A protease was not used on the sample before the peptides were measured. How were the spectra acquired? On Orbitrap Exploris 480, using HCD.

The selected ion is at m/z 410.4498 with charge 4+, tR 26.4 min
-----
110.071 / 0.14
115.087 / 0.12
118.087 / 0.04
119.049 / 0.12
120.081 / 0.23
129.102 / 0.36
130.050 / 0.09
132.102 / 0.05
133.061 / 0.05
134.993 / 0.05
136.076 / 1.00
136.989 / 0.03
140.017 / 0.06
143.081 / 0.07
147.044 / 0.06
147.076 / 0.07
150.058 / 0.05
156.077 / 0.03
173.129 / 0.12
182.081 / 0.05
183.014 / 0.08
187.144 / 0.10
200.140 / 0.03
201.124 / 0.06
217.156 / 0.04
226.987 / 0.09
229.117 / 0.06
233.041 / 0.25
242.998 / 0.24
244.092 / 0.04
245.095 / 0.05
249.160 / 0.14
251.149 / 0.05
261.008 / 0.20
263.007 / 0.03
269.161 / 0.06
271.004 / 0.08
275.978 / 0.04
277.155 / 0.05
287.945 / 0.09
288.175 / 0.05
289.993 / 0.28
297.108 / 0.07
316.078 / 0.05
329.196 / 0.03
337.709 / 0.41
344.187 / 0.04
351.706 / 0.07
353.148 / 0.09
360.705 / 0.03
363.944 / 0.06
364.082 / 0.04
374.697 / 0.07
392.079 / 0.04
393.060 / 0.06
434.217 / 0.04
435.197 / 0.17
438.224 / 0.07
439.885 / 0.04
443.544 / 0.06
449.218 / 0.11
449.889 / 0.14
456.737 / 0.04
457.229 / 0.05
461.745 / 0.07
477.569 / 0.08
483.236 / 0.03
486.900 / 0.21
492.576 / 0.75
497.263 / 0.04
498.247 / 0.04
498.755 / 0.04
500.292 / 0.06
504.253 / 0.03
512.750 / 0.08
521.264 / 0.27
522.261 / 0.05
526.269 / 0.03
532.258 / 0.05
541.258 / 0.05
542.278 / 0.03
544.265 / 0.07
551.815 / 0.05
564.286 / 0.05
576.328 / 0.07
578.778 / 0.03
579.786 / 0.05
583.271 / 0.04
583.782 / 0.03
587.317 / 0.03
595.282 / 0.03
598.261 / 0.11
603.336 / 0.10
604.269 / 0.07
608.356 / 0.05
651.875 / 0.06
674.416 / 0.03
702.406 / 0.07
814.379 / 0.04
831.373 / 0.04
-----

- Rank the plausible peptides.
  YYRDARSYNRFQ, probability 0.99

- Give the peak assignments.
  120.08 (imm. F) | 130.05 (y1-NH3) | 136.08 (imm. Y) | 147.08 (y1) | 434.22 (YNR internal) | 435.20 (YRD internal) | 438.22 (y10+++) | 449.22 (b10+++) | 483.24 (b3) | 492.58 (y11+++) | 498.25 (b11+++) | 512.75 (y8-NH3++) | 521.26 (y8++) | 564.29 (y4) | 578.78 (y9++) | 595.28 (b9++) | 598.26 (b4) | 814.38 (y6)